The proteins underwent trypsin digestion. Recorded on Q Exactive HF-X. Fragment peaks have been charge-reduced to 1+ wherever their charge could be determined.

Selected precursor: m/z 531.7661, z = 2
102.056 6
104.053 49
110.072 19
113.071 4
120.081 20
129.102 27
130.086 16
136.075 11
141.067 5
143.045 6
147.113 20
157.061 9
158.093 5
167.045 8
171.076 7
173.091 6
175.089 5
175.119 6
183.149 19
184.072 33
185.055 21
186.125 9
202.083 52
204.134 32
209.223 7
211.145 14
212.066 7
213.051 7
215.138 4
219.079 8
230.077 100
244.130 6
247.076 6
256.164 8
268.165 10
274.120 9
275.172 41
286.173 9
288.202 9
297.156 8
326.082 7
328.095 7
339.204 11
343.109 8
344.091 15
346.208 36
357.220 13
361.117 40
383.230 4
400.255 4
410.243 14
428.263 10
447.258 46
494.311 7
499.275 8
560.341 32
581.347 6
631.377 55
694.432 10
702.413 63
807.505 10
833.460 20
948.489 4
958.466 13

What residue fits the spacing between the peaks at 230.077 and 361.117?
Gap 131.040: methionine (M), residue mass 131.040.

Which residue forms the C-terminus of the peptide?
Lysine [K].

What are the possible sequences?
NDMAALTAAGK
Estimated confidence: 99%

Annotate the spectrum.
104.05 [imm M], 129.10 [y1-H2O], 130.09 [y1-NH3], 147.11 [y1], 173.09 [TA internal], 186.13 [y2-H2O], 202.08 [a2], 204.13 [y2], 212.07 [b2-H2O], 213.05 [b2-NH3], 215.14 [LT internal], 219.08 [DM-CO internal], 230.08 [b2], 244.13 [TAA internal], 247.08 [DM internal], 256.16 [AAL internal], 274.12 [MAA internal], 275.17 [y3], 343.11 [b3-H2O], 344.09 [b3-NH3], 346.21 [y4], 361.12 [b3], 447.26 [y5], 560.34 [y6], 631.38 [y7], 702.41 [y8], 833.46 [y9], 948.49 [y10]

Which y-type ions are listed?
y1, y2, y3, y4, y5, y6, y7, y8, y9 and y10.

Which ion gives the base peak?
The signal at m/z 230.077 is annotated b2: the first 2 residues (ND), charge 1+.

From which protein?
ATP synthase F(1) complex subunit gamma, mitochondrial (Atp5f1c, P35435), residues 91 to 101; it is shared, with other genes numbering 1.